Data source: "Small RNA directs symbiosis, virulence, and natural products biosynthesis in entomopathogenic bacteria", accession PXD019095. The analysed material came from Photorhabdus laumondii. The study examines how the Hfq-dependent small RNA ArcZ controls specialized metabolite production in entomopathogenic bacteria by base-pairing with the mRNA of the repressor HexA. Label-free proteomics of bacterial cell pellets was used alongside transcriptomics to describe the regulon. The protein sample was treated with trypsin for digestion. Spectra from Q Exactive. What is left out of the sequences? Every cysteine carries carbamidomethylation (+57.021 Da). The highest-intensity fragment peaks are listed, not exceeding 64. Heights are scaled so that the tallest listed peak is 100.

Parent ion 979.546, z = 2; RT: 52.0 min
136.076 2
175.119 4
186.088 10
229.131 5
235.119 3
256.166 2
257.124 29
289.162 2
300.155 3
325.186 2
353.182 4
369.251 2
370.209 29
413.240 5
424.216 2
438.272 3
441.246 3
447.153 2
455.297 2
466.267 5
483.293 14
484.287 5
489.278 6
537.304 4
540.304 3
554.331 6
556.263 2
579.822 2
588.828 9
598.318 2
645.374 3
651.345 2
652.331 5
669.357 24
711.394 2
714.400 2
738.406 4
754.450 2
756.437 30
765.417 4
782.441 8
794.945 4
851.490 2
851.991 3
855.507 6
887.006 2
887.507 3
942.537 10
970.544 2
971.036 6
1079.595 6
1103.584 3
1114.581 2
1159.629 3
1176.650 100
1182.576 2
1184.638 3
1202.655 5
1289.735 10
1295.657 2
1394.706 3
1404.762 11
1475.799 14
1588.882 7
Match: NAALLADIPHSVPAVTVNR 0.99
Molecular formula: C86H144N26O26; Calculated monoisotopic mass: 1957.0745 Da; Explained intensity: 92%; Backbone bonds with an ion: 14 of 18; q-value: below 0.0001; Species: Photorhabdus laumondii; Precursor neutral mass: 1957.077 Da; Order not shown by the fragments: N1-A2, P13-V15, T16-V17
Fragment matches:
1176.650: y11
756.437: y7
370.209: b4
257.124: b3
669.357: b7
483.293: b5
1475.799: y14
1404.762: y13
186.088: b2
942.537: y9
1289.735: y12
588.828: y11(2+)
782.441: b8
1588.882: y15
554.331: b6
1079.595: y10
489.278: y4
855.507: y8
971.036: prec-NH3(2+)
652.331: b7-NH3
413.240: int LLAD
1202.655: b12
466.267: b5-NH3
229.131: a3
353.182: b4-NH3
537.304: b6-NH3
175.119: y1
738.406: y14(2+)
765.417: b8-NH3
794.945: y15(2+)
1159.629: y11-NH3
540.304: y10(2+)
1103.584: b11
1184.638: b12-H2O
887.507: y17(2+) isotope
235.119: int PH
300.155: int LAD
645.374: y12(2+)
851.991: y16(2+) isotope
851.490: y16(2+)
970.544: prec-H2O(2+)
651.345: b7-H2O
455.297: a5
754.450: a8
887.006: y17(2+)
579.822: y11-H2O(2+)
289.162: y2
256.166: int AAL
369.251: int AALL